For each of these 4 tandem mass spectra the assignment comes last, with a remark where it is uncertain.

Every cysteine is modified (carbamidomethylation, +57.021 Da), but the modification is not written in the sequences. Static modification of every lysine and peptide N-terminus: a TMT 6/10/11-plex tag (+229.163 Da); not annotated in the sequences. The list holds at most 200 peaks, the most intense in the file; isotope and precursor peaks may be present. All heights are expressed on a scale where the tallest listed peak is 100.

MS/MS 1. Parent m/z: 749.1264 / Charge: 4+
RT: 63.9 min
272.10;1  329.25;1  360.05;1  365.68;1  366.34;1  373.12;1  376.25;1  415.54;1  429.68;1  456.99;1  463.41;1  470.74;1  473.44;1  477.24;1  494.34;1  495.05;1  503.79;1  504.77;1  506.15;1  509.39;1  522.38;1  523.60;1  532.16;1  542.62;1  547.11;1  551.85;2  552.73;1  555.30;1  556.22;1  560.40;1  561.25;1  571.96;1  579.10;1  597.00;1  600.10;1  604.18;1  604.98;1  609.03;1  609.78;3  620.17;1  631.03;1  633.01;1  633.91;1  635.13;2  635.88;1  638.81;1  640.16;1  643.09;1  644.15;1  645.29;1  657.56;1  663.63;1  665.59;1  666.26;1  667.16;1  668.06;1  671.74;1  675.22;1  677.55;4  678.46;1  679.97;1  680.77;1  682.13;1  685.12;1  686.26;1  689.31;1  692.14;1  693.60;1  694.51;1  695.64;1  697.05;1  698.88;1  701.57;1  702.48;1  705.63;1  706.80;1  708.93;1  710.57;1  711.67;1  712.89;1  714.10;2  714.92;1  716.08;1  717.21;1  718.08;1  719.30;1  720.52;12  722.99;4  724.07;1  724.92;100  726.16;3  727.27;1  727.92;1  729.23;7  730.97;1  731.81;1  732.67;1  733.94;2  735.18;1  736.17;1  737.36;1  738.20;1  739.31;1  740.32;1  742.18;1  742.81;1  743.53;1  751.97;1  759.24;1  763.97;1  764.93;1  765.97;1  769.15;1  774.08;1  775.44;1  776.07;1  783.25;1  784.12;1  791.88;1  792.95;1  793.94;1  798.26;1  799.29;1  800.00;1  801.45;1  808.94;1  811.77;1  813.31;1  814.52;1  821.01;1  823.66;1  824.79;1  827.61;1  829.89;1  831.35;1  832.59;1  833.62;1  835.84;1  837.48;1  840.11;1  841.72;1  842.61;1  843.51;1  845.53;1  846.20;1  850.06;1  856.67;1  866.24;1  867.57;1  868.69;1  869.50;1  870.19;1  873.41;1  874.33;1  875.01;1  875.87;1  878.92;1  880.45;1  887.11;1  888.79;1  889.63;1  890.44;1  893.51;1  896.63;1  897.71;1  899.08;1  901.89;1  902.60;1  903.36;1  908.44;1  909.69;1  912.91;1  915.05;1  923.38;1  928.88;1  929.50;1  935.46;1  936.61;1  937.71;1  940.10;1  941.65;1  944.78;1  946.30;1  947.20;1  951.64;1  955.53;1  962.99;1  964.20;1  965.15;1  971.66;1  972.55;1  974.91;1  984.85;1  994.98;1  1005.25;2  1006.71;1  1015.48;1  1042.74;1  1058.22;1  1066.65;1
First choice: RAWNTEDDLPVYLARPGSAAQT(ph)PR
Conf.: 65%
Close rivals: RAWNTEDDLPVYLARPGS(ph)AAQTPR (prob. 20%); RAWNTEDDLPVY(ph)LARPGSAAQTPR (prob. 5%)
Positional isomers that this scan does not fully resolve.
Fragment ions under the best match: [(609.78, "b8++"), (635.13, "y5-NH3"), (677.55, "b15+++"), (724.92, "prec-H3PO4++++")]

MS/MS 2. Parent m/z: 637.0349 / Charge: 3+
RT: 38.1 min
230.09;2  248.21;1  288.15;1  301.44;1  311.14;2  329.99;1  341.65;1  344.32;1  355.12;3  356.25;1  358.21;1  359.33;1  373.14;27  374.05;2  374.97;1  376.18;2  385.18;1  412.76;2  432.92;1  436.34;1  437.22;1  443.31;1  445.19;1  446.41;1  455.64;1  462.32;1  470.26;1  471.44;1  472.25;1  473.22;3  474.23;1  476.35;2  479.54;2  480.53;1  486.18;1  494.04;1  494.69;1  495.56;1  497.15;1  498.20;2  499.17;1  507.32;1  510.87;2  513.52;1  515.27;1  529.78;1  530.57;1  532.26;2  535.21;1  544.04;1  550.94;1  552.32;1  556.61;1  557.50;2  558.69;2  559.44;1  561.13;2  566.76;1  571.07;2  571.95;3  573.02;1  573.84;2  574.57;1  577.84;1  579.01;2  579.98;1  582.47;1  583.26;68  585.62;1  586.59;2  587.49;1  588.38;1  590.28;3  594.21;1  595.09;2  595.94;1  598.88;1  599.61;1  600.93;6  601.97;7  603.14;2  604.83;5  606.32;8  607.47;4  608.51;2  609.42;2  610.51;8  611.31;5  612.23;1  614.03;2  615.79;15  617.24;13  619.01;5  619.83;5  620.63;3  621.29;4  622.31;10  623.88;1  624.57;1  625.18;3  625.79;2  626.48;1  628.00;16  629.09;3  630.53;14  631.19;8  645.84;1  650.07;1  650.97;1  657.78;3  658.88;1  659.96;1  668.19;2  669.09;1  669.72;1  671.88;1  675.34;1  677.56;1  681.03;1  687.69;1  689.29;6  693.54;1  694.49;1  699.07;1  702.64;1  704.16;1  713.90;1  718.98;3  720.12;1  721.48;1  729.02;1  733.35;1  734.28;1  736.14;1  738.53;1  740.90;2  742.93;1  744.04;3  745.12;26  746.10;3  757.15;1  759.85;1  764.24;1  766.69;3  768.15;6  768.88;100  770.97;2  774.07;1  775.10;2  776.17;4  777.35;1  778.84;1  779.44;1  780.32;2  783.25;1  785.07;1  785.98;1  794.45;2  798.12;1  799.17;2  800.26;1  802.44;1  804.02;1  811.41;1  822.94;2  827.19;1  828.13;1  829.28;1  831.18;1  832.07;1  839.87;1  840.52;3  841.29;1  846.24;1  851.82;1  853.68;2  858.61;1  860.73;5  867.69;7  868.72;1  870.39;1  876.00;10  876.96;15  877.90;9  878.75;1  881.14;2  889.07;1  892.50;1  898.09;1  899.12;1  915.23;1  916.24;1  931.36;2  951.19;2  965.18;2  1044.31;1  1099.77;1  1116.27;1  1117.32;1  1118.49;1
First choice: NEVHLEIKDPTR
Conf.: 85%
Fragment ions: [(373.14, "y3"), (374.05, "y3 13C"), (473.22, "b2"), (474.23, "b2 13C"), (600.93, "y8++"), (718.98, "y10++"), (768.88, "b9++")]

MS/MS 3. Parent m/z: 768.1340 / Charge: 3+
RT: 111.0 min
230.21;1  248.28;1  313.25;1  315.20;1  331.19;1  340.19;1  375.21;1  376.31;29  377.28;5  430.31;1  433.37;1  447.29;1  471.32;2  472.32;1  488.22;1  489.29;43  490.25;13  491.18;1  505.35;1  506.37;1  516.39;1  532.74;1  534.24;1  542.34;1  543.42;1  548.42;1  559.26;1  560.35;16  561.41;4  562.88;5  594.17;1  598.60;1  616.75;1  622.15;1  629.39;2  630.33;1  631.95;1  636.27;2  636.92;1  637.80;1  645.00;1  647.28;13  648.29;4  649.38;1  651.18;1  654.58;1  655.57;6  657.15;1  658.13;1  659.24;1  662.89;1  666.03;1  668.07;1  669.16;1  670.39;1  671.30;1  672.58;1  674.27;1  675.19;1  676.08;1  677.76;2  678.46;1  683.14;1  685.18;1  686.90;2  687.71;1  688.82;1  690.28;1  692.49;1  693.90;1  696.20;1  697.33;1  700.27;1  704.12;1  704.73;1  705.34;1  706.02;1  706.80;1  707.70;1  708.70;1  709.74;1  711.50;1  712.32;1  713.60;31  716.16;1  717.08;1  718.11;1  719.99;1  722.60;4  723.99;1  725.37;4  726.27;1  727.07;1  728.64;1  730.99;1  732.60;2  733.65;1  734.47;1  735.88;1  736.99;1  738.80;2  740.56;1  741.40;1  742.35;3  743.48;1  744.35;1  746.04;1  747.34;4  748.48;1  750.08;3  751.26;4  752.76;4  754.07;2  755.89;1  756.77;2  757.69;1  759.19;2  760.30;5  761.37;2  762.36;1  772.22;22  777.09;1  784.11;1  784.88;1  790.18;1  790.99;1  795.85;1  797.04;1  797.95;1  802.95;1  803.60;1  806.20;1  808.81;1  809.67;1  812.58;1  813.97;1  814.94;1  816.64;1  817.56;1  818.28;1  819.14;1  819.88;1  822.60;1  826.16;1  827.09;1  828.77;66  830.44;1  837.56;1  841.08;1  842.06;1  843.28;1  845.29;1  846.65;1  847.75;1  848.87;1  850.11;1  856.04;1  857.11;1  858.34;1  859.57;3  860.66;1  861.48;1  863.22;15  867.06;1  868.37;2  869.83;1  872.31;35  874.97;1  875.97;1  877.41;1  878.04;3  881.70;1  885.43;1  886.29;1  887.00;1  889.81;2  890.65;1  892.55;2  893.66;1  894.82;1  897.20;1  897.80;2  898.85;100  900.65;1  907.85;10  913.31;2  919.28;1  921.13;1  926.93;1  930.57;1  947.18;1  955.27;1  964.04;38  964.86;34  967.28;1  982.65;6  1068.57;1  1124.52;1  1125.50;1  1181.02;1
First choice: QQAVQLNIFTAVLSALK
Conf.: 90%
Fragment ions: [(376.31, "y1"), (377.28, "y1 13C"), (489.29, "y2"), (490.25, "y2 13C"), (560.35, "y3"), (561.41, "y3 13C"), (562.88, "b8++"), (629.39, "y4-H2O"), (630.33, "y4-H2O 13C"), (636.27, "b9++"), (647.28, "y4"), (648.29, "y4 13C"), (677.76, "b10-H2O++"), (686.90, "b10++"), (713.60, "b11-H2O++"), (722.60, "b11++"), (742.35, "y5-H2O"), (743.48, "y5-H2O 13C"), (772.22, "b12++"), (828.77, "b13++"), (859.57, "y6"), (860.66, "y6 13C"), (863.22, "b14-H2O++"), (872.31, "b14++"), (898.85, "b15-H2O++"), (907.85, "b15++"), (964.04, "b16++")]

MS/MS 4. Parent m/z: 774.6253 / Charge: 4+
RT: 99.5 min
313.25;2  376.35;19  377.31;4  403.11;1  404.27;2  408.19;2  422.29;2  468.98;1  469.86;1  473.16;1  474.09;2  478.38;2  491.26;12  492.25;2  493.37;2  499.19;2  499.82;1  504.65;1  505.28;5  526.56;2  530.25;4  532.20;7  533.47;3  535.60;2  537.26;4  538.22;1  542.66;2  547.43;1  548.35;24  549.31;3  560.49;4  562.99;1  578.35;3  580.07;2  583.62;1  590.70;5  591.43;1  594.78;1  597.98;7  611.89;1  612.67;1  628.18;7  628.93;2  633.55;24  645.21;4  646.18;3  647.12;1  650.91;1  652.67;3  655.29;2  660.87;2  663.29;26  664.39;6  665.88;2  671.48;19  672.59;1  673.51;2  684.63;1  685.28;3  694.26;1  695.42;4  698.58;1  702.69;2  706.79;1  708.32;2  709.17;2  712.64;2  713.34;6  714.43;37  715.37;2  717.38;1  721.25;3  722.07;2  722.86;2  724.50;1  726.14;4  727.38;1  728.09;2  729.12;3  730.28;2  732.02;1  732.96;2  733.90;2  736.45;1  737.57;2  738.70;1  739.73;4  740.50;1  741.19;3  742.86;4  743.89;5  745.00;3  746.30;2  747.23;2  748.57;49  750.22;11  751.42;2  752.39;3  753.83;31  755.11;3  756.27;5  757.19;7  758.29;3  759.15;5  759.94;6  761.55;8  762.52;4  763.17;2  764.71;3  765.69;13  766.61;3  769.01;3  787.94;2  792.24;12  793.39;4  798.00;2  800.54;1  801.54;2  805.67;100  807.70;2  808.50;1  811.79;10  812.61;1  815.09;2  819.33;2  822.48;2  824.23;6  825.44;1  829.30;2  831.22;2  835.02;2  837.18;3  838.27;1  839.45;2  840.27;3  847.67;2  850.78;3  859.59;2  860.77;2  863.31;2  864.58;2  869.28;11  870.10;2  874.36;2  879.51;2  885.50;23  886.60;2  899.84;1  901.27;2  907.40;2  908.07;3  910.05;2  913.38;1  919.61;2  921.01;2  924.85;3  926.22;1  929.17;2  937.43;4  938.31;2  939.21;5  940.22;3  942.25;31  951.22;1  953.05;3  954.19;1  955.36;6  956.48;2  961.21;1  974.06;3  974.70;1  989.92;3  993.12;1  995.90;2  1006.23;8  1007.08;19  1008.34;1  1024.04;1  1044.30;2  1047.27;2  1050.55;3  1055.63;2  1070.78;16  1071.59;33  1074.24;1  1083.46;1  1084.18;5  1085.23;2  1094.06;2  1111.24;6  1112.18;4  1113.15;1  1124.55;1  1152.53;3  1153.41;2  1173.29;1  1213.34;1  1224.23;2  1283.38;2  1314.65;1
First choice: KGDEYDVCAICLEEYEDGDK
Conf.: 99%
Fragment ions: [(376.35, "y1"), (377.31, "y1 13C"), (491.26, "y2"), (492.25, "y2 13C"), (548.35, "y3"), (549.31, "y3 13C"), (633.55, "b7++"), (663.29, "y4"), (664.39, "y4 13C"), (748.57, "b9++"), (792.24, "y5"), (793.39, "y5 13C"), (805.67, "b10++"), (885.50, "b11++"), (942.25, "b12++"), (955.36, "y6"), (956.48, "y6 13C"), (1006.23, "b13++"), (1070.78, "b14++")]

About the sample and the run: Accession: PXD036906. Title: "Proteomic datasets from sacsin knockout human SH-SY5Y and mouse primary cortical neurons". The sample under study is from Mus musculus. Proteolytic enzyme: trypsin. MS/MS fragmentation: CID. Expect fragment mass errors of up to 0.5 m/z.